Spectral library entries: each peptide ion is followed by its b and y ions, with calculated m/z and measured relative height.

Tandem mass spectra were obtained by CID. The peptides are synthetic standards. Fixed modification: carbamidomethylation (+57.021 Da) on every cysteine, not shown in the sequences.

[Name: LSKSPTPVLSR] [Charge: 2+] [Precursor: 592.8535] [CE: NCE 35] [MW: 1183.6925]
|| m/z || abundance || Annotation ||
|| 329.218 || 17 || b3 ||
|| 375.235 || 2 || y3 ||
|| 416.250 || 36 || b4 ||
|| 428.748 || 1 || y8++ ||
|| 492.795 || 40 || y9++ ||
|| 536.311 || 13 || y10++ ||
|| 571.356 || 8 || y5 ||
|| 614.351 || 1 || b6 ||
|| 672.404 || 2 || y6 ||
|| 769.457 || 100 || y7 ||
|| 856.489 || 65 || y8 ||
|| 923.556 || 1 || b9 ||
|| 984.584 || 2 || y9 ||

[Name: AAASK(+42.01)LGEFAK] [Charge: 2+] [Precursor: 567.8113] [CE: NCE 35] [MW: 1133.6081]
|| m/z || abundance || Annotation ||
|| 214.119 || 7 || b3 ||
|| 218.150 || 6 || y2 ||
|| 276.145 || 3 || y5++ ||
|| 301.151 || 6 || b4 ||
|| 321.184 || 3 || b7++ ||
|| 365.218 || 28 || y3 ||
|| 417.740 || 7 || y7++ ||
|| 459.240 || 5 || b9++ ||
|| 461.256 || 20 || y8++ ||
|| 471.256 || 28 || b5 ||
|| 494.261 || 24 || y4 ||
|| 494.759 || 19 || b10++ ||
|| 496.774 || 100 || y9++ ||
|| 532.293 || 20 || y10++ ||
|| 551.282 || 92 || y5 ||
|| 584.340 || 23 || b6 ||
|| 641.362 || 8 || b7 ||
|| 664.366 || 75 || y6 ||
|| 770.404 || 21 || b8 ||
|| 834.472 || 28 || y7 ||
|| 917.473 || 11 || b9 ||
|| 921.504 || 38 || y8 ||
|| 988.510 || 41 || b10 ||
|| 992.541 || 17 || y9 ||

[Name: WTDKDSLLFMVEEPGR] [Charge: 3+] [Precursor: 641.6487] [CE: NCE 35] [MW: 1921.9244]
|| m/z || abundance || Annotation ||
|| 229.622 || 2 || y4++ ||
|| 288.134 || 1 || b2 ||
|| 329.193 || 32 || y3 ||
|| 343.677 || 6 || y6++ ||
|| 403.161 || 2 || b3 ||
|| 409.197 || 15 || y7++ ||
|| 458.236 || 52 || y4 ||
|| 480.245 || 9 || b8++ ||
|| 482.731 || 26 || y8++ ||
|| 531.256 || 9 || b4 ||
|| 539.273 || 12 || y9++ ||
|| 553.779 || 46 || b9++ ||
|| 587.278 || 100 || y5 ||
|| 595.816 || 8 || y10++ ||
|| 619.300 || 54 || b10++ ||
|| 668.834 || 95 || b11++ ||
|| 686.347 || 59 || y6 ||
|| 696.845 || 1 || y12++ ||
|| 733.315 || 48 || b6 ||
|| 760.893 || 2 || y13++ ||
|| 797.877 || 74 || b13++ ||
|| 817.387 || 23 || y7 ||
|| 818.406 || 21 || y14++ ||
|| 846.399 || 11 || b7 ||
|| 868.930 || 3 || y15++ ||
|| 874.914 || 3 || b15++ ||
|| 959.483 || 24 || b8 ||
|| 964.456 || 9 || y8 ||
|| 1106.552 || 16 || b9 ||
|| 1237.592 || 7 || b10 ||

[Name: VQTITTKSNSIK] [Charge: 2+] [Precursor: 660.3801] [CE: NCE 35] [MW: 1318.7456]
|| m/z || abundance || Annotation ||
|| 228.134 || 17 || b2 ||
|| 260.197 || 8 || y2 ||
|| 329.182 || 5 || b3 ||
|| 347.229 || 10 || y3 ||
|| 386.732 || 3 || b7++ ||
|| 389.227 || 1 || y7++ ||
|| 439.751 || 14 || y8++ ||
|| 442.266 || 3 || b4 ||
|| 461.272 || 16 || y4 ||
|| 487.269 || 2 || b9++ ||
|| 496.293 || 3 || y9++ ||
|| 530.785 || 25 || b10++ ||
|| 543.314 || 5 || b5 ||
|| 546.817 || 7 || y10++ ||
|| 548.304 || 28 || y5 ||
|| 587.327 || 20 || b11++ ||
|| 610.846 || 4 || y11++ ||
|| 644.361 || 4 || b6 ||
|| 676.399 || 3 || y6 ||
|| 772.456 || 15 || b7 ||
|| 777.446 || 1 || y7 ||
|| 859.488 || 12 || b8 ||
|| 973.531 || 10 || b9 ||
|| 991.578 || 2 || y9 ||
|| 1060.563 || 21 || b10 ||
|| 1092.626 || 100 || y10 ||
|| 1173.647 || 39 || b11 ||

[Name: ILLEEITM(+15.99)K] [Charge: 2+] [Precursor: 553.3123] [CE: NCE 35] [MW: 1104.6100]
|| m/z || abundance || Annotation ||
|| 227.175 || 43 || b2 ||
|| 294.148 || 4 || y2 ||
|| 340.259 || 8 || b3 ||
|| 383.686 || 1 || y6++ ||
|| 395.196 || 16 || y3 ||
|| 440.228 || 23 || y7++ ||
|| 469.302 || 9 || b4 ||
|| 496.770 || 8 || y8++ ||
|| 508.280 || 10 || y4 ||
|| 598.345 || 8 || b5 ||
|| 637.323 || 18 || y5 ||
|| 711.429 || 11 || b6 ||
|| 766.365 || 37 || y6 ||
|| 812.476 || 4 || b7 ||
|| 879.449 || 100 || y7 ||
|| 959.512 || 4 || b8 ||
|| 992.533 || 6 || y8 ||

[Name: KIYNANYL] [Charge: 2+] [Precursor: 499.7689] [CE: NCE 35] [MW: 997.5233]
|| m/z || abundance || Annotation ||
|| 242.186 || 12 || b2 ||
|| 295.165 || 34 || y2 ||
|| 352.690 || 3 || b6++ ||
|| 405.250 || 29 || b3 ||
|| 409.208 || 14 || y3 ||
|| 434.222 || 81 || b7++ ||
|| 480.245 || 19 || y4 ||
|| 519.293 || 14 || b4 ||
|| 590.330 || 22 || b5 ||
|| 594.288 || 15 || y5 ||
|| 704.373 || 63 || b6 ||
|| 757.352 || 12 || y6 ||
|| 867.436 || 100 || b7 ||
|| 870.436 || 36 || y7 ||

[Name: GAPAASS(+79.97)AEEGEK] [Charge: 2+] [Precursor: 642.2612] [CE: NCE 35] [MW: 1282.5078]
|| m/z || abundance || Annotation ||
|| 226.119 || 1 || b3 ||
|| 297.156 || 2 || b4 ||
|| 333.177 || 2 || y3 ||
|| 368.193 || 6 || b5 ||
|| 455.225 || 1 || b6 ||
|| 462.219 || 4 || y4 ||
|| 529.706 || 9 || y10++ ||
|| 578.232 || 100 || y11++ ||
|| 591.262 || 3 || y5 ||
|| 613.750 || 2 || y12++ ||
|| 622.223 || 1 || b7 ||
|| 662.299 || 2 || y6 ||
|| 822.303 || 1 || b9 ||
|| 829.298 || 3 || y7 ||
|| 916.330 || 7 || y8 ||
|| 951.346 || 2 || b10 ||
|| 987.367 || 4 || y9 ||
|| 1137.410 || 2 || b12 ||

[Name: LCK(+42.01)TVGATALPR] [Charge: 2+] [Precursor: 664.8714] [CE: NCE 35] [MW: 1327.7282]
|| m/z || abundance || Annotation ||
|| 272.172 || 45 || y2 ||
|| 274.122 || 9 || b2 ||
|| 314.692 || 4 || y6++ ||
|| 343.203 || 6 || y7++ ||
|| 351.186 || 1 || b6++ ||
|| 385.256 || 32 || y3 ||
|| 392.737 || 2 || y8++ ||
|| 437.229 || 3 || b8++ ||
|| 443.261 || 2 || y9++ ||
|| 444.228 || 40 || b3 ||
|| 456.293 || 22 || y4 ||
|| 472.747 || 1 || b9++ ||
|| 528.314 || 14 || y10++ ||
|| 529.289 || 4 || b10++ ||
|| 545.275 || 17 || b4 ||
|| 557.341 || 43 || y5 ||
|| 577.816 || 33 || b11++ ||
|| 608.329 || 23 || y11++ ||
|| 628.378 || 37 || y6 ||
|| 644.344 || 35 || b5 ||
|| 685.399 || 100 || y7 ||
|| 701.365 || 6 || b6 ||
|| 772.402 || 14 || b7 ||
|| 784.468 || 29 || y8 ||
|| 873.450 || 23 || b8 ||
|| 885.515 || 58 || y9 ||
|| 944.487 || 17 || b9 ||
|| 1055.621 || 44 || y10 ||
|| 1057.571 || 39 || b10 ||
|| 1154.624 || 5 || b11 ||